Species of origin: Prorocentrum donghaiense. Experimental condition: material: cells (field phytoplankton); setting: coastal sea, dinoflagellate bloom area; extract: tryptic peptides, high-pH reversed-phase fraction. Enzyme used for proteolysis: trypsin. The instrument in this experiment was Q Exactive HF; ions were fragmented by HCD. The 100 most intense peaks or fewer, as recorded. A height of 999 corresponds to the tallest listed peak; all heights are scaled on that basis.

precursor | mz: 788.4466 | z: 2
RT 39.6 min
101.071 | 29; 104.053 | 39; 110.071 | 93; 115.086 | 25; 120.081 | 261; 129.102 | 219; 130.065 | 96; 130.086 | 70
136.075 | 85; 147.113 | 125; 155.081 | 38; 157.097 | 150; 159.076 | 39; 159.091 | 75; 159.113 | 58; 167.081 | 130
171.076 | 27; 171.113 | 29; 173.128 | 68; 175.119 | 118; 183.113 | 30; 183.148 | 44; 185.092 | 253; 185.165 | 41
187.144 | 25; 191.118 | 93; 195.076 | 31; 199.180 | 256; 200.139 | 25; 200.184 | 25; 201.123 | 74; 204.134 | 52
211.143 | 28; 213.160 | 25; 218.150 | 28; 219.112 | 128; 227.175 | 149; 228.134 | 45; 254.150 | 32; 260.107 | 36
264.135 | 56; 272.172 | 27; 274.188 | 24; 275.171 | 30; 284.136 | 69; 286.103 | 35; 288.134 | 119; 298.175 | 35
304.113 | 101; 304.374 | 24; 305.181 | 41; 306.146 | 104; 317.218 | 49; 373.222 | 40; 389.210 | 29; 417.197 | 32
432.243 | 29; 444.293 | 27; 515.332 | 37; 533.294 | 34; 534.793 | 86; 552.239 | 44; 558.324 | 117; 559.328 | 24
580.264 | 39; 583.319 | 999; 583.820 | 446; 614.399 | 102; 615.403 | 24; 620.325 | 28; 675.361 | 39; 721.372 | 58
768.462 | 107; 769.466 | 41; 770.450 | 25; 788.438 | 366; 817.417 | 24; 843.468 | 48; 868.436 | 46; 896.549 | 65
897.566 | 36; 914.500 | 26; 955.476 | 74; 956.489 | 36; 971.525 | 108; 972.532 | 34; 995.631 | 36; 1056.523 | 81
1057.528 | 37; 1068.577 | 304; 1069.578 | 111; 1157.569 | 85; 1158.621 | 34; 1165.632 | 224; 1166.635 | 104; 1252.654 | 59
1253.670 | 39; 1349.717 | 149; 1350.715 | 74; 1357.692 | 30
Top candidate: ILPSPPGANDVAGLVR - near certain
Modified residues: none
Chemical formula: C70H118N20O21
Monoisotopic mass: 1574.8780 Da
Precursor error: +0.4 ppm
Matched intensity: 43%
Cleavages seen: 12 of 15
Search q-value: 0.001
Measured neutral mass: 1574.879 Da
Peak assignments: 175.119 = y1 | 199.180 = a2 | 200.184 = a2 13C | 227.175 = b2 | 228.134 = internal VAG | 274.188 = y2 | 298.175 = internal LPS | 444.293 = y4 | 515.332 = y5 | 534.793 = y11++ | 552.239 = internal PPGAND | 583.319 = y12++ | 583.820 = y12++ 13C | 614.399 = y6 | 615.403 = y6 13C | 675.361 = y14++ | 843.468 = y8 | 914.500 = y9 | 971.525 = y10 | 972.532 = y10 13C | 1068.577 = y11 | 1069.578 = y11 13C | 1165.632 = y12 | 1166.635 = y12 13C | 1252.654 = y13 | 1349.717 = y14 | 1350.715 = y14 13C